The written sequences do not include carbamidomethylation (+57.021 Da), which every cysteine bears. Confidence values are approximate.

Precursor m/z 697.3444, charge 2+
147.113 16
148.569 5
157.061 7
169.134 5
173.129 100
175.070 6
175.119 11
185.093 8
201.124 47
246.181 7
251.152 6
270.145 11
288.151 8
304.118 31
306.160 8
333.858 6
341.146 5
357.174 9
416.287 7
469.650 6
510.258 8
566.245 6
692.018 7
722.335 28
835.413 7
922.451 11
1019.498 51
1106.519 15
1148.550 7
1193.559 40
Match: SISSPSIGVMEMR
Match confidence: 0.99
Alternatives: none
Modifications: none | Error: +0.1 ppm | Matched intensity: 78% | Protein match: Nucleoporin NUP53 (NUP35, F6QU27) | Protein positions: 53-65 | Order not fixed by the main ion series: S1-I2, G8-V9, M10-E11
Peak assignments: y1 at 175.119, y2 at 306.160, y4 at 566.245, y6 at 722.335, y7 at 835.413, y8 at 922.451, y9 at 1019.498, y9^2 at 510.258, y10 at 1106.519, y11 at 1193.559, b2 at 201.124, b3 at 288.151, b3-H2O at 270.145, b4-H2O at 357.174, a2 at 173.129, SS-H2O internal at 157.061, SS internal at 175.070, SP internal at 185.093

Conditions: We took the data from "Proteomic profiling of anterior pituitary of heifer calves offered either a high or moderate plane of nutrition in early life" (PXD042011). Sample origin: Bos taurus. Experimental condition: material: anterior pituitary; time: 21 weeks of age. The protease here was trypsin. The mass spectrometer used was Q Exactive HF, with HCD as the fragmentation method.